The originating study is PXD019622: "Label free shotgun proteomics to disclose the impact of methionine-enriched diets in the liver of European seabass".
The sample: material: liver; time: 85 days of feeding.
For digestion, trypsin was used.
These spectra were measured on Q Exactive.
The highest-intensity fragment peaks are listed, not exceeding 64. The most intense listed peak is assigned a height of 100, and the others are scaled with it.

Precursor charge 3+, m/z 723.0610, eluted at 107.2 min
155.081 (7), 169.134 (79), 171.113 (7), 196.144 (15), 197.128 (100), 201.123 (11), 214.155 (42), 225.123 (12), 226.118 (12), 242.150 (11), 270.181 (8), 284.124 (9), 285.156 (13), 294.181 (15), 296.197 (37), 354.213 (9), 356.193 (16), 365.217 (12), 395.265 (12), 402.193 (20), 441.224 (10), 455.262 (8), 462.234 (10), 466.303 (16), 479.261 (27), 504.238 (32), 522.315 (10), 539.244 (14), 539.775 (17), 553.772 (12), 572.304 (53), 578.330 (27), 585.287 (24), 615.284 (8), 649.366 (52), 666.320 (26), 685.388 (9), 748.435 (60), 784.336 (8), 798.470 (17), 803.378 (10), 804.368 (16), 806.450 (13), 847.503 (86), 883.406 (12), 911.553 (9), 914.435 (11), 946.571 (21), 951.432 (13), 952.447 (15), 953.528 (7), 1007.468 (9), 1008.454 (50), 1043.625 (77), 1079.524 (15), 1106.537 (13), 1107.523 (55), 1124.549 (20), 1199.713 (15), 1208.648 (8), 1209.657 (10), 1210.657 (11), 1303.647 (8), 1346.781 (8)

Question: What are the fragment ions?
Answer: 197.128 int(VP); 847.503 y8; 169.134 int(VP-28); 1043.625 y10; 748.435 y7; 1107.523 b10-17; 649.366 y6; 1008.454 b9-17; 214.155 a2; 296.197 int(VPV); 504.238 b9-18(2+); 479.261 y4; 578.330 y5; 666.320 b6-18; 946.571 y9; 402.193 b7-18(2+); 1124.549 b10; 804.368 b7-17; 466.303 int(PVVVA); 356.193 int(AVNA); 1199.713 y12; 294.181 y2; 539.244 b5-17; 806.450 y15(2+); 285.156 int(AVN); 1106.537 b10-18; 951.432 b8-17; 225.123 b2-17; 395.265 int(VPVV); 553.772 b10-18(2+); 365.217 y3; 242.150 b2; 522.315 y10(2+); 441.224 int(HFGV); 803.378 b7-18; 462.234 y4-17; 1007.468 b9-18; 270.181 int(VVA); 1303.647 b12-17; 1346.781 y13; 171.113 int(VA)

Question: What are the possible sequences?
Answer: QIENAQHFGVPVVVAVNAFK
Confidence: 0.99
Looks chimeric with: LQHGTIVGFPGAKPYEGNILEADC(cam)HILIPAAGEK [z=5] - 572.304 y6; 685.388 y7; 798.470 y8; 911.553 y9; 1208.648 y11